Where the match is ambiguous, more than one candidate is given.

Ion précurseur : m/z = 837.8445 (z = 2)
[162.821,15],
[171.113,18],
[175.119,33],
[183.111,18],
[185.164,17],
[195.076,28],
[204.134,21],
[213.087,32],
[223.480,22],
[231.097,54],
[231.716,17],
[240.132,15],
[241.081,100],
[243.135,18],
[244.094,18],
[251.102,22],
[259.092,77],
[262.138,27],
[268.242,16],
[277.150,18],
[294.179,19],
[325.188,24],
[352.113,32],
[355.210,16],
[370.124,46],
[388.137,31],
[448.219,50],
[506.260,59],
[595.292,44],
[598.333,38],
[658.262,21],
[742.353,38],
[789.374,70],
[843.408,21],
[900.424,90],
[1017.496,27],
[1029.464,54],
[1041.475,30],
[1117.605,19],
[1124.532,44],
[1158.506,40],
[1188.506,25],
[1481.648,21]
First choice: EEEEEEGTFFWDK - 99%
Molecular formula: C75H99N15O29; Theoretical neutral mass: 1673.6733 Da; Error: +0.7 ppm; Intensity explained: 47%; Bond coverage: 10 of 12; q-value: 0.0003; From protein: Uncharacterized lipoprotein aq_1262 (aq_1262, O67301); Location: 319-331; Precursor neutral mass: 1673.674 Da; Order not fixed by the main ion series: D12-K13
Ion assignments: 262.138 is y2 +DK, 448.219 is y3 +W, 595.292 is y4 +F, 742.353 is y5 +F, 843.408 is y6 +T, 900.424 is y7 +G, 1029.464 is y8 +E, 1158.506 is y9 +E, 259.092 is b2 +EE, 388.137 is b3 +E, 241.081 is b2-H2O, 370.124 is b3-H2O, 231.097 is a2

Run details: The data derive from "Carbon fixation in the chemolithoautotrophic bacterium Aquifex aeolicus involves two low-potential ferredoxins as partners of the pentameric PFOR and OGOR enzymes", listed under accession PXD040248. The sample was sourced from Aquifex aeolicus. The digesting enzyme was trypsin. Data were collected with HCD fragmentation on Q Exactive.